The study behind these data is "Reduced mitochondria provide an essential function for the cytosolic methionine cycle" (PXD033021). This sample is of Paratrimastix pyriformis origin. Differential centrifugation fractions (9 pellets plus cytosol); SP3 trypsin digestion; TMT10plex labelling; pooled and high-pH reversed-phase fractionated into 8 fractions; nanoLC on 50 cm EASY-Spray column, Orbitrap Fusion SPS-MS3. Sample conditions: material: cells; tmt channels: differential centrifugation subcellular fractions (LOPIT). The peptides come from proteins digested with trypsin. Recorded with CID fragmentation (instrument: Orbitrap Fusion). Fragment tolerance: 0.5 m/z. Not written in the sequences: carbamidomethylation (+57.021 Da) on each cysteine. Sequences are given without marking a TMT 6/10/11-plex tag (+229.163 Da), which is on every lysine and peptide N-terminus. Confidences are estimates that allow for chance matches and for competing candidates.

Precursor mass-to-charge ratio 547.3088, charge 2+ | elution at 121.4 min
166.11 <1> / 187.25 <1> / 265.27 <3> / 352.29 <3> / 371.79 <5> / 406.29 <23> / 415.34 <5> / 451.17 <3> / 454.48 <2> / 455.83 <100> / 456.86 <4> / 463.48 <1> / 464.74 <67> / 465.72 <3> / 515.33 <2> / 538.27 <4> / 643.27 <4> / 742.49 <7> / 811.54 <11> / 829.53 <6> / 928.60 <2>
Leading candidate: DVAQVSVF 0.90
Calculated monoisotopic mass: 1092.6018 Da | Species: Paratrimastix pyriformis | Neutral mass: 1092.603 Da | Stretches of unproven order: D1-A3
Peak labels:
mz,ion
811.54,b6-H2O
742.49,b5
829.53,b6
643.27,b4
538.27,prec-H2O++
265.27,y2
451.17,y4
352.29,y3
928.60,b7
515.33,b3
166.11,y1